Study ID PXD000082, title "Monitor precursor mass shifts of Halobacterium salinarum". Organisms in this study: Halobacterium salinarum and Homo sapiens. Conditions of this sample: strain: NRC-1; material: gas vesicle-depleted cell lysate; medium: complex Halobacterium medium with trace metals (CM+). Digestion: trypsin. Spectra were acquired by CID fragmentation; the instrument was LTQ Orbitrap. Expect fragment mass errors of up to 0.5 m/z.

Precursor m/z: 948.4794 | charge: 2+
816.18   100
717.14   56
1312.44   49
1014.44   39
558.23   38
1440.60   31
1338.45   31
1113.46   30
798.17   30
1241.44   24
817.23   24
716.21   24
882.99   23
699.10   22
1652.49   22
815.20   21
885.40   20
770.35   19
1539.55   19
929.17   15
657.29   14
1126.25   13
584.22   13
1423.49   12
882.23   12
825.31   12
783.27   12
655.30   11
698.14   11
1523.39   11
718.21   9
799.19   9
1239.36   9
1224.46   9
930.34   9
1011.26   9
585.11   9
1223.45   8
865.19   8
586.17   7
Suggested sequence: MPQVQAQVEDLVGQEPK (confidence 0.99)
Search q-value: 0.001 | Protein match: Chaperone protein DnaK (dnaK, Q9HRY2) | Order taken from the database: P2-Q3, G13-Q14, P16-K17
Interpreted peaks:
- y(5), 558.23
- y(6) +V, 657.29
- y(7) +L, 770.35
- y(8) +D, 885.40
- y(9) +E, 1014.44
- y(10) +V, 1113.46
- y(11) +Q, 1241.44
- y(12) +A, 1312.44
- y(13) +Q, 1440.60
- y(14) +V, 1539.55
- y(16)++ +PQ, 882.99
- b(5), 584.22
- b(6) +A, 655.30
- b(7) +Q, 783.27
- b(8) +V, 882.23
- b(9) +E, 1011.26
- b(10) +D, 1126.25
- b(11) +L, 1239.36
- b(12) +V, 1338.45
- b(14) +GQ, 1523.39
- b(15) +E, 1652.49
- y(11)-H2O, 1223.45
- y(11)-NH3, 1224.46
- y(13)-NH3, 1423.49
- y(15)-H2O++, 825.31
- b(8)-NH3, 865.19